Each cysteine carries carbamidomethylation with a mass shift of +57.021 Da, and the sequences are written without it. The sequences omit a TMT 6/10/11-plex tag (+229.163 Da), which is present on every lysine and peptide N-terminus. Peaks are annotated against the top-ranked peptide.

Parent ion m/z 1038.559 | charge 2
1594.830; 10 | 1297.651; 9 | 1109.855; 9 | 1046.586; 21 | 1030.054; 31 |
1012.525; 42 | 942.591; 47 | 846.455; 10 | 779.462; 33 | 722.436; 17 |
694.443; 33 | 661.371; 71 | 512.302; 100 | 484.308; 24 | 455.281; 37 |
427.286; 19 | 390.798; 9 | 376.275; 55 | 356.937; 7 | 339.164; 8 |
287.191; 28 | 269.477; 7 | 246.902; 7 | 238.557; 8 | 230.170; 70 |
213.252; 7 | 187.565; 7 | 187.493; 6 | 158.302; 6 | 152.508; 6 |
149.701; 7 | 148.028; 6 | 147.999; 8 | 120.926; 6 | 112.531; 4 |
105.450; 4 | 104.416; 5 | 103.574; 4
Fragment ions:
- y1 +K, 376.275
- y4 +P[Oxidation]GD, 661.371
- y6 +GQ, 846.455
- y11, 1297.651
- b1 +G, 287.191
- b3 +PA, 455.281
- b4 +G, 512.302
- b6 +PI, 722.436
- b7 +G, 779.462
- b10 +PP[Oxidation]G, 1046.586
- y8-H2O, 1012.525
- a3, 427.286
- a4, 484.308
- a6, 694.443
- p-NH3^2+, 1030.054
- tag ion, 230.170
Possible identities: {"GPAGPIGPP[Oxidation]GP[Oxidation]AGQP[Oxidation]GDK": "70%", "something unlisted": "30%"}

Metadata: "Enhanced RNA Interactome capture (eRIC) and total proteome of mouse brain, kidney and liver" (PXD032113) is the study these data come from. The biological source of the sample is Mus musculus. Experimental condition: strain: C57BL/6J; genotype: wild type. Peptides were generated by digestion with trypsin. Instrument | Orbitrap Fusion Lumos.